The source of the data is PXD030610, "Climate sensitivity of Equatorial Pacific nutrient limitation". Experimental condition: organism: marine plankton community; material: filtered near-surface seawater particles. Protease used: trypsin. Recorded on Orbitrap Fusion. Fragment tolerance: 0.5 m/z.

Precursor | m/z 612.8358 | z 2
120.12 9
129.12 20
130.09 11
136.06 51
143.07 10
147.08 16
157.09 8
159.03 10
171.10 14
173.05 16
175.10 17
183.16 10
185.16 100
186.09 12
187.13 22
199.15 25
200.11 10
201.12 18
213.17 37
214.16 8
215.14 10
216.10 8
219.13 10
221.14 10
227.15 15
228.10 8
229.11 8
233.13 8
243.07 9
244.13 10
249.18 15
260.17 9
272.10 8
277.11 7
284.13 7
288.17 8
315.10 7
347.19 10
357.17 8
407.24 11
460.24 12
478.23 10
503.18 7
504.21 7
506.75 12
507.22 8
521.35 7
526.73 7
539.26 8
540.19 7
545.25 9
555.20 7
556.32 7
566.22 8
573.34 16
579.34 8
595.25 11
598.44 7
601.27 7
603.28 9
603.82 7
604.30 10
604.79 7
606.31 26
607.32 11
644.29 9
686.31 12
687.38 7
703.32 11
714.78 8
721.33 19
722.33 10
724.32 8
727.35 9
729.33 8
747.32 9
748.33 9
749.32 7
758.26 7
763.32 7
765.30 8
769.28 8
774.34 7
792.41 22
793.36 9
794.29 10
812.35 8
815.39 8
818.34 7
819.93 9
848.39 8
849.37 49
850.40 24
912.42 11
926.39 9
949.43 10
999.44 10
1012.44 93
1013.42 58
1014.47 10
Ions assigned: 147.08 y1, 260.17 y2, 407.24 y3, 478.23 y4, 606.31 y6, 721.33 y7, 792.41 y8, 849.37 y9, 1012.44 y10, 506.75 y10++, 213.17 b2, 504.21 b5, 747.32 b8, 818.34 b9, 460.24 y4-H2O, 703.32 y7-H2O, 774.34 y8-H2O, 601.27 b6-H2O, 729.33 b8-H2O, 185.16 a2, 603.82 precursor-H2O++, 120.12 Imm-F, 136.06 Imm-Y, 607.32 y6 iso1, 722.33 y7 iso1, 793.36 y8 iso1, 850.40 y9 iso1, 1013.42 y10 iso1
Putative IDs:
  VIYGADGAAFLK | 99%
Elemental formula: C58H89N13O16 | Monoisotopic mass: 1223.6550 Da | Mass error: +1.7 ppm | Share of listed intensity explained: 48% | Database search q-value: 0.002 | Observed mass: 1223.657 Da | Residues whose order the peaks leave open: V1-I2, G7-A8